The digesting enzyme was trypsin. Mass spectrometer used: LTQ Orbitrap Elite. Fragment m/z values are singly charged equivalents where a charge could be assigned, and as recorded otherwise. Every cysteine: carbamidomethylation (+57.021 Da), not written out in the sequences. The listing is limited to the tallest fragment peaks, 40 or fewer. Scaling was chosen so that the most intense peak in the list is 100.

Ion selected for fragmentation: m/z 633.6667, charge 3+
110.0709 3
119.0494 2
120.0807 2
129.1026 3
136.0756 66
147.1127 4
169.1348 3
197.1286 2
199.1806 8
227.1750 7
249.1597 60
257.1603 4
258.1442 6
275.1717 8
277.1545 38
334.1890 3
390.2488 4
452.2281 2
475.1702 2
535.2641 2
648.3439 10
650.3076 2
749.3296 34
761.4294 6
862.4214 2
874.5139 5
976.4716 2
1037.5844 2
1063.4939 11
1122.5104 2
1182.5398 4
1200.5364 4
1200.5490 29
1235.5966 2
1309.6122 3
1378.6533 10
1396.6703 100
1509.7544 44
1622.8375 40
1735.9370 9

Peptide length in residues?
The peptide has 16 residues.

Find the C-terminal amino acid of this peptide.
K, that is, lysine.

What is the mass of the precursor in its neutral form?
(m/z − 1.00728) × 3 = 1897.978 Da.

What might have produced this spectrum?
{"YLILPVHSNIPMMDQK": "99%"}

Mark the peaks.
147.11,y1
275.17,y2
749.33,y6
862.42,y7
976.47,y8
1063.49,y9
1200.55,y10
650.31,y11(2+)
1396.67,y12
1509.75,y13
1622.84,y14
1735.94,y15
277.15,b2
1037.58,b9
129.10,y1-H2O
257.16,y2-H2O
258.14,y2-NH3
1182.54,y10-H2O
1378.65,y12-H2O
249.16,a2
169.13,int. PV-CO
197.13,int. PV
199.18,int. LI-CO
227.18,int. LI
334.19,int. PVH
452.23,int. HSNI
475.17,int. PMMD
535.26,int. PVHSN
648.34,int. PVHSNI
110.07,imm. H
136.08,imm. Y